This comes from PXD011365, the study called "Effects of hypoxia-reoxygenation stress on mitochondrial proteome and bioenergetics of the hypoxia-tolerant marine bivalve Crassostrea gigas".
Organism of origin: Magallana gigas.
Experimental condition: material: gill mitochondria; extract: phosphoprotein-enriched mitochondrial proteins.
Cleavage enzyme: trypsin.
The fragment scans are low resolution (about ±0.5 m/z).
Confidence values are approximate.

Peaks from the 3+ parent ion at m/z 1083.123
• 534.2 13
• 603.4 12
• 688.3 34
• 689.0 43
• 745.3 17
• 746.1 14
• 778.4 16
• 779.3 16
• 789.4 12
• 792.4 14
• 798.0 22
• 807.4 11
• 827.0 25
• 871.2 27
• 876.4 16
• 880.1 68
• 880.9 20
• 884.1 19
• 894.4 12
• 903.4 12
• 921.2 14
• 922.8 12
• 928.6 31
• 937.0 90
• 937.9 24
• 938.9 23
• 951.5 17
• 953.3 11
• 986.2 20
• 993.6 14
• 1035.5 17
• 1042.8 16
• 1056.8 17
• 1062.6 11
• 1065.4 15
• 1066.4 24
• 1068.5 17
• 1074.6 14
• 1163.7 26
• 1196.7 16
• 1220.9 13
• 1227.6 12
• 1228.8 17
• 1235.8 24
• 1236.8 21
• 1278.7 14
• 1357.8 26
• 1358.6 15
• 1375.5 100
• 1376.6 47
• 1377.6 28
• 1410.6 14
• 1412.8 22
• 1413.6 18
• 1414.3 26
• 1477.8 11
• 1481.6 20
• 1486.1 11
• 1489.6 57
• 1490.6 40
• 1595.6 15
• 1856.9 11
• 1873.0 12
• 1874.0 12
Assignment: GHVEPEEPQEDYANYNPDQNEEESSVNK
Conf.: secure, 99%
Modifications: none; Calculated monoisotopic mass: 3246.3498 Da; Share of listed intensity explained: 54%; Backbone bonds with an ion: 13 of 27; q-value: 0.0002; Order not shown by the fragments: G1-V3, E4-E7, P8-Y12, S24-K28
Peak assignments: y5 at 534.2; y12 2+ at 688.3; y13 2+ at 745.3; b7 at 778.4; b14-H2O 2+ at 789.4; y7 at 792.4; y14 2+ at 827.0; b15 2+ at 880.1; y15 2+ at 884.1; y8-H2O at 903.4; y8 at 921.2; b16 2+ at 937.0; y9 at 1035.5; b18 2+ at 1042.8; y10 at 1163.7; b21 2+ at 1228.8; y21 2+ at 1235.8; y11 at 1278.7; b23 2+ at 1357.8; y12 at 1375.5; y12 isotope at 1376.6; b12 at 1410.6; y25 2+ at 1477.8; b13 at 1481.6; y13 at 1489.6; y13 isotope at 1490.6; b14 or y27 2+ at 1595.6